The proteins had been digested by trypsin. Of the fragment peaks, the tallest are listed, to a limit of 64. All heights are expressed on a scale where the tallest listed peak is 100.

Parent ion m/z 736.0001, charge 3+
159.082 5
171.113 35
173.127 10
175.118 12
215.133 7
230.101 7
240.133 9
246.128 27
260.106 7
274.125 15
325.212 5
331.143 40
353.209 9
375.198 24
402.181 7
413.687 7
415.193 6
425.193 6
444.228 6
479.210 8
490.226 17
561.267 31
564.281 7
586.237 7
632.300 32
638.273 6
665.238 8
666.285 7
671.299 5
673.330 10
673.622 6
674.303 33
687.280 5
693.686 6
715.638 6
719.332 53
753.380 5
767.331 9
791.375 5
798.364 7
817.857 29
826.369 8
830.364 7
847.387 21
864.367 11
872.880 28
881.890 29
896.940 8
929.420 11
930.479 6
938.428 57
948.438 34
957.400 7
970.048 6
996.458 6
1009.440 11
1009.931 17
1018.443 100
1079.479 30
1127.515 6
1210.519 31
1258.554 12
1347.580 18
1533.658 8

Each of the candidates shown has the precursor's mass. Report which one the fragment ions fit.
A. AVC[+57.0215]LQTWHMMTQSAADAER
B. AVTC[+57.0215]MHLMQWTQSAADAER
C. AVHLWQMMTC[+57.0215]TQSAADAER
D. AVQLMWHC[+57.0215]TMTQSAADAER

Select A (AVC[+57.0215]LQTWHMMTQSAADAER). How many b and y ions match? 23 for A, 11 for B, 11 for C and 13 for D.

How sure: 99%
Fragment ions:
* 175.12 = y1
* 375.20 = y3
* 490.23 = y4
* 561.27 = y5
* 632.30 = y6
* 719.33 = y7
* 847.39 = y8
* 948.44 = y9
* 1079.48 = y10
* 1210.52 = y11
* 1347.58 = y12
* 1533.66 = y13
* 767.33 = y13++
* 817.86 = y14++
* 881.89 = y15++
* 938.43 = y16++
* 1018.44 = y17++
* 171.11 = b2
* 331.14 = b3
* 444.23 = b4
* 673.33 = b6
* 1127.52 = b9
* 1258.55 = b10
* 830.36 = y8-NH3
* 415.19 = y8-H2O++
* 872.88 = y15-H2O++
* 929.42 = y16-H2O++
* 1009.44 = y17-H2O++
* 1009.93 = y17-NH3++
* 671.30 = b11-H2O++
* 246.13 = internal C[+57.0215]L-CO
* 260.11 = internal VC[+57.0215]
* 274.13 = internal C[+57.0215]L
* 402.18 = internal C[+57.0215]LQ
* 425.19 = internal TWH